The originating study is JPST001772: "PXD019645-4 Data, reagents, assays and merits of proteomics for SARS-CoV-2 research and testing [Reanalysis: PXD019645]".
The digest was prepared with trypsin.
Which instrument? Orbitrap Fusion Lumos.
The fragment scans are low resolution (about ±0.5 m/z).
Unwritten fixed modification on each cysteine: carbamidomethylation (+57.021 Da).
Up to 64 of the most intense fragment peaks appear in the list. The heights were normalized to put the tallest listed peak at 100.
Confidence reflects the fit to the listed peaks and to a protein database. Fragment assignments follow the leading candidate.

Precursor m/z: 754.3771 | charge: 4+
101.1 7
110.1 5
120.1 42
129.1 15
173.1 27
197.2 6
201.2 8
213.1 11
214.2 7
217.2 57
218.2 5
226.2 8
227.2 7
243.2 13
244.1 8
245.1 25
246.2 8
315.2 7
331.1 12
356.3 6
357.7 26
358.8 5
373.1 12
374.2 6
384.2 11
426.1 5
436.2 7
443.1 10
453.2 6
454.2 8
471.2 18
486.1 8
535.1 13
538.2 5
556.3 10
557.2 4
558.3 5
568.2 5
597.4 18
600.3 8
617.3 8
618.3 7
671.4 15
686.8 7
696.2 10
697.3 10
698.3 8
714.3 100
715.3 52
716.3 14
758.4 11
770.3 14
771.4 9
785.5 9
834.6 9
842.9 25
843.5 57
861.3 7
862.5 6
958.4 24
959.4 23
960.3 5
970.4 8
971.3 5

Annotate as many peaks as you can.
y2 +PK: 244.1
y3 +S: 331.1
y6 +GND: 617.3
y7 +P: 714.3
y7++: 357.7
y8 +F: 861.3
y9 +P: 958.4
b2 +SI: 201.2
b3 +N: 315.2
b5 +KL: 556.3
b6 +D: 671.4
b7 +S: 758.4
b9 +PD: 970.4
b14++: 785.5
b15++ +D: 842.9
y1-H2O: 129.1
y2-H2O: 226.2
y6-NH3: 600.3
y7-NH3: 697.3
b4-NH3: 426.1
a2: 173.1
immonium F: 120.1
b5 isotope: 557.2
y7 isotope: 715.3
b9 isotope: 971.3

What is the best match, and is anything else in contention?
1. SINKLDSPDPFKLNDPFQPFPGNDSPK | confident

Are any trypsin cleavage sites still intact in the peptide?
Total missed: 2 (after K4 and K12).